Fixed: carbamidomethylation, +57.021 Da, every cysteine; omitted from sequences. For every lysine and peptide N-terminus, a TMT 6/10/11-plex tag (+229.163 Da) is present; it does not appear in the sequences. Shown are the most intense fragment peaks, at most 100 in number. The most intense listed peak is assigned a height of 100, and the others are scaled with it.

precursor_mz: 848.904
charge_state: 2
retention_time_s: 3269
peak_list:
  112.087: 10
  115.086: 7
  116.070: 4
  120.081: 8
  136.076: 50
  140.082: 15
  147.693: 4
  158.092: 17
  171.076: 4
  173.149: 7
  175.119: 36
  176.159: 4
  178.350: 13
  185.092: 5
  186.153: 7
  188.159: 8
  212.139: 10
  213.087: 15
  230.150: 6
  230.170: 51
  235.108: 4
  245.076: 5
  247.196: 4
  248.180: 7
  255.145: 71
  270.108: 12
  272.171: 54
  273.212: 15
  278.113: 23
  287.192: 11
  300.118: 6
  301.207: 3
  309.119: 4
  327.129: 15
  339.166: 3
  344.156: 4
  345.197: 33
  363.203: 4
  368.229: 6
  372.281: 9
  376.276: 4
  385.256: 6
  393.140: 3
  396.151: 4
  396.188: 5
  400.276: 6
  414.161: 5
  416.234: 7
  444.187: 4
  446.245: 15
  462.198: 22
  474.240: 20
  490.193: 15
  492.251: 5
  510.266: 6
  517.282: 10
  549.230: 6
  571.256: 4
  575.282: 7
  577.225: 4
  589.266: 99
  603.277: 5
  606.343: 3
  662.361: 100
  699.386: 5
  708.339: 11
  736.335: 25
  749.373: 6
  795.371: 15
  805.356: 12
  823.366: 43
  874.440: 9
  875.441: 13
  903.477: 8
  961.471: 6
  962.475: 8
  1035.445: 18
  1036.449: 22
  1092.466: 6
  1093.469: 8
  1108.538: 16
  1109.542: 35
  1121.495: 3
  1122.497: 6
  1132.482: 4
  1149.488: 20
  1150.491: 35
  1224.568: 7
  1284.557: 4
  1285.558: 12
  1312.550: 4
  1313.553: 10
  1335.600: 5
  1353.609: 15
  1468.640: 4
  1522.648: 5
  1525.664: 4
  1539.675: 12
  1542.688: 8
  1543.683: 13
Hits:
* DEDFSPDGGYIPR (prob. 99%)
PTMs: only the fixed ones; Formula: C72[13C]4H110N17[15N]O26; Monoisotopic mass: 1695.7943 Da; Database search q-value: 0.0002
Ions assigned: y1 (175.119); y2 (272.171); y3 (385.256); y6 (662.361); y8 (874.440); y9 (961.471); y10 (1108.538); b1 (345.197); b2 (474.240); b3 (589.266); b4 (736.335); b5 (823.366); b7 (1035.445); b8 (1092.466); b9 (1149.488); b10 (1312.550); y1-NH3 (158.092); y2-NH3 (255.145); y3-NH3 (368.229); y11-H2O++ (603.277); b3-H2O (571.256); b5-H2O (805.356); a2 (446.245); a4 (708.339); a5 (795.371); a9 (1121.495); a10 (1284.557); internal SP (185.092); internal PD (213.087); internal FS (235.108); internal ED (245.076); internal PDG (270.108); internal GGY (278.113); internal SPD (300.118); internal PDGG (327.129); internal DGGY (393.140); internal PDGGY (490.193); immonium R-NH3 (112.087); immonium F (120.081); immonium Y (136.076); tag ion (230.170); b7 isotope (1036.449)

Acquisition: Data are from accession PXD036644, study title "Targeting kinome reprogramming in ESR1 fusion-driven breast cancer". Species in the dataset: Homo sapiens and Mus musculus. Sample details: material: patient-derived xenograft tumor; clinical group: ER-positive breast cancer; fraction: 05. Protein digestion was performed with trypsin. Fragmentation by HCD; spectra measured on LTQ Orbitrap.